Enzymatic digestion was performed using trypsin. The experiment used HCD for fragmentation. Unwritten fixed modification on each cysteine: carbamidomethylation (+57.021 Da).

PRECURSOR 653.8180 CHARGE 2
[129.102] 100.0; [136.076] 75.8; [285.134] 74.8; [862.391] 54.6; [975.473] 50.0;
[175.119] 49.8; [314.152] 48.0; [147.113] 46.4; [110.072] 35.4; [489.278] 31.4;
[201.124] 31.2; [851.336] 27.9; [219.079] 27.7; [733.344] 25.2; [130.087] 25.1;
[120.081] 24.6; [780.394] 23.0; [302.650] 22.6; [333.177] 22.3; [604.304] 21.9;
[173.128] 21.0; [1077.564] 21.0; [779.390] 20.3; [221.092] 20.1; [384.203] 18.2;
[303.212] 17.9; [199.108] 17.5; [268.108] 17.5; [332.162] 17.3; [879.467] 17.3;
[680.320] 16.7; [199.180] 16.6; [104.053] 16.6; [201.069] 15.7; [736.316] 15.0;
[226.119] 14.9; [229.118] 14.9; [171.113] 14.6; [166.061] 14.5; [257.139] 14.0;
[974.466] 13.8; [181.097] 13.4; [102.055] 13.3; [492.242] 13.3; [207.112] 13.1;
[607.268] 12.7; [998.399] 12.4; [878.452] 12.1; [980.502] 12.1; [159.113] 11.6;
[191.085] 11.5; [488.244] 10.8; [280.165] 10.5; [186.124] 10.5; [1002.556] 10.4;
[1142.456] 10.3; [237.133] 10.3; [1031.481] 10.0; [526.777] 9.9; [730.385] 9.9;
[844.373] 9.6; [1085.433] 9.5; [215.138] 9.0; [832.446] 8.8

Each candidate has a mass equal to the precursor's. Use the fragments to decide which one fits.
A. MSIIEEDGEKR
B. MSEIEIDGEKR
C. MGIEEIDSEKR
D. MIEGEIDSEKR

Candidate A: MSIIEEDGEKR. Number of matched b and y ions: 10 for A, 5 for B, 2 for C and 2 for D.

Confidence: very strong, 99%
Interpreted peaks: 175.119 y1, 303.212 y2, 489.278 y4, 604.304 y5, 733.344 y6, 862.391 y7, 975.473 y8, 488.244 y8++, 219.079 b2, 332.162 b3, 844.373 y7-H2O, 201.069 b2-H2O, 314.152 b3-H2O, 191.085 a2, 102.055 imm E, 104.053 imm M